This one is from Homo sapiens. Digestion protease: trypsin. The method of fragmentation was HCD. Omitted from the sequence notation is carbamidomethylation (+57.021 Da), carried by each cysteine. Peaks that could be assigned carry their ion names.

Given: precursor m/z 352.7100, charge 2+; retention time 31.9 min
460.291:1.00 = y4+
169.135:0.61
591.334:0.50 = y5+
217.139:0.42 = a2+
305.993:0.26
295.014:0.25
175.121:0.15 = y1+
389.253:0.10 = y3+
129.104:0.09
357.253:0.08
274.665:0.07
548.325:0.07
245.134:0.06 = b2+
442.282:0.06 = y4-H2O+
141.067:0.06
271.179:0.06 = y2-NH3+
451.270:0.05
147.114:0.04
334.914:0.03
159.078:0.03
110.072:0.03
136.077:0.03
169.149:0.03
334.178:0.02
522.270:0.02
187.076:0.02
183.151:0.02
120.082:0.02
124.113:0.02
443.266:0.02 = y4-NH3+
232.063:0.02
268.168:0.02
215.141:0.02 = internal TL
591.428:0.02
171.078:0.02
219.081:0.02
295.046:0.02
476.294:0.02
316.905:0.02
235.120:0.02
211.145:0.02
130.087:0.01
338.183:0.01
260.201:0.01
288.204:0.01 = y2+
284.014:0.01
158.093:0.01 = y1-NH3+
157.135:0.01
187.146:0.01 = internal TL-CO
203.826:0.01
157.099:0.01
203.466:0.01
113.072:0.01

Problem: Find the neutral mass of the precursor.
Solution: The m/z less the proton mass (1.00728), all multiplied by 2, is 703.405 Da.

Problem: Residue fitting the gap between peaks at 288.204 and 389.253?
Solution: The gap is 101.049, which matches threonine (T), residue mass 101.048.

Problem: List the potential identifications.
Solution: LMATLR
Posterior probability: 0.90

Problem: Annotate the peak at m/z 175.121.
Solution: mz=175.121; ion=y1+; description=the last residue (R), charge 1+

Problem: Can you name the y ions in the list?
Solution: y1, y2, y3, y4 and y5.

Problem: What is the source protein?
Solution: Myosin-10 (MYH10, P35580), residues 664 to 669 (shared; other genes: 1).